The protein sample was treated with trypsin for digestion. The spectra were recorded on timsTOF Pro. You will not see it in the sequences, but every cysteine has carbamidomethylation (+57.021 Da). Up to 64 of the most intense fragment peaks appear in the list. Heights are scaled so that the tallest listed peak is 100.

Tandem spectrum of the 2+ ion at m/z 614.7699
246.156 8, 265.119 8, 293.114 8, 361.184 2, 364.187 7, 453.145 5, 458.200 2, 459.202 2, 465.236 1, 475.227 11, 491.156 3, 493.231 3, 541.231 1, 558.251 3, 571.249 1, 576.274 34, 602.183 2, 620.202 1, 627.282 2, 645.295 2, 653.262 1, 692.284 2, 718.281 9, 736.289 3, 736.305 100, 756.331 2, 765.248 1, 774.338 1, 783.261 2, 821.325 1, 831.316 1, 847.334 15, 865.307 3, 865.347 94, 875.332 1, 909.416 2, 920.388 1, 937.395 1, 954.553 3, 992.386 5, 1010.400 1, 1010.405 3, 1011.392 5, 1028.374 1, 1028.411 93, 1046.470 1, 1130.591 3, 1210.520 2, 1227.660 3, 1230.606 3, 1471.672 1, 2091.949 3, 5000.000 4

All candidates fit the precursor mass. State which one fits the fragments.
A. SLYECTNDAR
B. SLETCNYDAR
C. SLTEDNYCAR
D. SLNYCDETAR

A, SLYECTNDAR. Matched b and y ions by option: 11 for A, 4 for B, 3 for C and 3 for D.

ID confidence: 0.99
Fragment assignments: y(2) at 246.156; int(YE-28) at 265.119; int(YE) at 293.114; y(3) at 361.184; b(3) at 364.187; int(YEC) at 453.145; y(4)-17 at 458.200; a(4) at 465.236; y(4) at 475.227; int(CTND) at 491.156; b(4) at 493.231; y(9)^2 at 571.249; y(5) at 576.274; b(5) at 653.262; y(6) at 736.305; y(7)-18 at 847.334; y(7) at 865.347; y(8)-18 at 1010.400; y(8)-17 at 1011.392; y(8) at 1028.411